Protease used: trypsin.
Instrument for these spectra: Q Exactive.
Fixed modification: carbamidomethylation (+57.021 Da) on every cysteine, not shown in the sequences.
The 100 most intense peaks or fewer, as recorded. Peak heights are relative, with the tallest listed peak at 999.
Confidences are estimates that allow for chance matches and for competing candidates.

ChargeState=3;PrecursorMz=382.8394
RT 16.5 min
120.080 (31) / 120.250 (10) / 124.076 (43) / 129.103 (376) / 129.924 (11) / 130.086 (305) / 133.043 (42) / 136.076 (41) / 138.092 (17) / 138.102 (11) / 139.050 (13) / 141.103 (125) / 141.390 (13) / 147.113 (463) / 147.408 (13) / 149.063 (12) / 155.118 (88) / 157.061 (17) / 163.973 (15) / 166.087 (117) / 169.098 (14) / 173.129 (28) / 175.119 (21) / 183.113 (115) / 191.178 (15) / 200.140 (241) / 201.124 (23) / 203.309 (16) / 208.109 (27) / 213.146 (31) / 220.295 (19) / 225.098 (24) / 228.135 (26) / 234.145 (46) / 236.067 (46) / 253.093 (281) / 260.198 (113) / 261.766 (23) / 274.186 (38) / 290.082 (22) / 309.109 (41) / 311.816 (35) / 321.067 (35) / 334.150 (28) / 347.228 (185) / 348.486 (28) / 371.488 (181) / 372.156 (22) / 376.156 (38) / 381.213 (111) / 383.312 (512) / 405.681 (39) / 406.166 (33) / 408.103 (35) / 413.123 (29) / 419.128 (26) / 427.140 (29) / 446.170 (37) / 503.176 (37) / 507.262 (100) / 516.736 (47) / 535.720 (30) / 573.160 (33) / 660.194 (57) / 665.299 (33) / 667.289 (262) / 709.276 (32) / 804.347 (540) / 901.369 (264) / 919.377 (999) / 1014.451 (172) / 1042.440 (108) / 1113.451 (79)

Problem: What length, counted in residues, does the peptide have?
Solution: Number of residues: 9.

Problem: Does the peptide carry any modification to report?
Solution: Modifications to report: none.

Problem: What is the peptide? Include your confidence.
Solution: NLDHCCSIK 99%

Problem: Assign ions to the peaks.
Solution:
919.377 y7
804.347 y6
147.113 y1
129.103 y1-H2O
130.086 y1-NH3
253.093 int DH
901.369 y7-H2O
667.289 y5
200.140 a2
347.228 y3
1014.451 y8-H2O
183.113 int SI-H2O
260.198 y2
507.262 y4
516.736 y8 2+
133.043 imm C(cam)
408.103 int CCS
321.067 int CC
413.123 int DHC
173.129 int SI-CO
334.150 y5 2+
228.135 b2
225.098 int DH-CO
201.124 int SI

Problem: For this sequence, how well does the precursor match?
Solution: Calculation gives m/z 382.8392, hence an error of +0.5 ppm.

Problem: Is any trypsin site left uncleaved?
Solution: The peptide contains none.